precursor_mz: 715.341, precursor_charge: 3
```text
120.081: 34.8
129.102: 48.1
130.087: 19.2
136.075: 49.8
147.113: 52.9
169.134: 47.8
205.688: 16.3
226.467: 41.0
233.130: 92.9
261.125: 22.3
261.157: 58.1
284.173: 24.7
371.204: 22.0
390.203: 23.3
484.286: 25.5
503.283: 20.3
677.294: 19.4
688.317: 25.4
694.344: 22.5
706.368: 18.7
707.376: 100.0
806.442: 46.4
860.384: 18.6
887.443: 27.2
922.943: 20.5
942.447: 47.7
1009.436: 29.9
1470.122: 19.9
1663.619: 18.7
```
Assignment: SYPGQITGNM[+15.9949]IC[+57.0215]VGFLEGGK
Estimated confidence: 0.75
Not ruled out: SYP[+15.9949]GQITGNMIC[+57.0215]VGFLEGGK (0.15)
Positional isomers that this scan does not fully resolve.
Measured neutral mass: 2143.001 Da
Ion assignments for the first candidate:
147.113  y1
261.157  y3
390.203  y4
503.283  y5
707.376  y7
806.442  y8
129.102  y1-H2O
130.087  y1-NH3
120.081  imm F
136.075  imm Y

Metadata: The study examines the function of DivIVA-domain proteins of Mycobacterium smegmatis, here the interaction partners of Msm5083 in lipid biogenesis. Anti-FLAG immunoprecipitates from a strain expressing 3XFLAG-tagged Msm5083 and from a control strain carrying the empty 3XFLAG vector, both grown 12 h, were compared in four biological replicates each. Sample details: organism: Mycobacterium smegmatis; material: cell lysate immunoprecipitate; treatment: anti-FLAG pull-down; time: 12 h growth. The proteins were cleaved with trypsin. For these measurements the instrument was orbitrap and fragmentation was done by HCD.